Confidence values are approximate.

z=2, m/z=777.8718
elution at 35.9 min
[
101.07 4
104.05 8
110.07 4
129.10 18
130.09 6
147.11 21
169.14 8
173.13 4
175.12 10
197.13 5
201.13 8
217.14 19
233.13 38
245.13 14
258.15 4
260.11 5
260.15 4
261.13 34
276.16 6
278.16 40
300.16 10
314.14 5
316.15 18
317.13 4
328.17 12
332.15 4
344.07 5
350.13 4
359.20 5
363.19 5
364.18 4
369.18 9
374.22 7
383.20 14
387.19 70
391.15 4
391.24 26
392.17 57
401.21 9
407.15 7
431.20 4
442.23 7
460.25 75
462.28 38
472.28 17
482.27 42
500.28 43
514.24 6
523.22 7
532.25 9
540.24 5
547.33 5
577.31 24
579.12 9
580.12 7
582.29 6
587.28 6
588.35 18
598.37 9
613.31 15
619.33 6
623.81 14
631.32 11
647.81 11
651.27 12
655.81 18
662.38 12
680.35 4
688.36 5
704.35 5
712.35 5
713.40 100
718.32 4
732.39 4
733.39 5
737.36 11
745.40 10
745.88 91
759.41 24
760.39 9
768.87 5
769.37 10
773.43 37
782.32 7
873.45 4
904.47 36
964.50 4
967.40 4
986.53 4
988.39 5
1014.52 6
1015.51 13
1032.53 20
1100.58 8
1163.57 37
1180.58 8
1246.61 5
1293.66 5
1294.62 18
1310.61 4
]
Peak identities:
- immonium Q, 101.07
- immonium M, 104.05
- y1-H2O, 129.10
- y1-NH3, 130.09
- y1, 147.11
- a2, 217.14
- b2, 245.13
- y2-H2O, 258.15
- y2, 276.16
- internal PSE, 314.14
- internal QMG, 317.13
- b3-CH4SO, 328.17
- y3, 363.19
- a3, 364.18
- internal MQM, 391.15
- b3, 392.17
- internal M[+15.9949]MQ, 407.15
- y4-H2O, 442.23
- y4, 460.25
- b4, 523.22
- y10++, 582.29
- y5, 588.35
- y11-CH4SO++, 623.81
- b5, 651.27
- y11++, 655.81
- y12-CH4SO++, 680.35
- y12++, 712.35
- b6-CH4SO, 718.32
- precursor-CH4SO++, 745.88
- y7, 773.43
- b6, 782.32
- y8, 904.47
- b8, 967.40
- y9-H2O, 1014.52
- y9-NH3, 1015.51
- y9, 1032.53
- y10, 1163.57
- y11-CH4SO, 1246.61
- y11, 1310.61
Matches:
#1 MLM[+15.9949]MQMGQKPSEK - 0.80
#2 M[+15.9949]LMMQMGQKPSEK - 0.20
The peaks do not settle the modification site.

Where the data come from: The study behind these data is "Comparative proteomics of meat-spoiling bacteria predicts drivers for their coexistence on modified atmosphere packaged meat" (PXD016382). Recorded for this sample: material: bacterial cells; medium: meat simulation medium; time: exponential growth phase. The protease here was trypsin. Fragmentation was carried out by HCD, with Q Exactive HF-X as the instrument.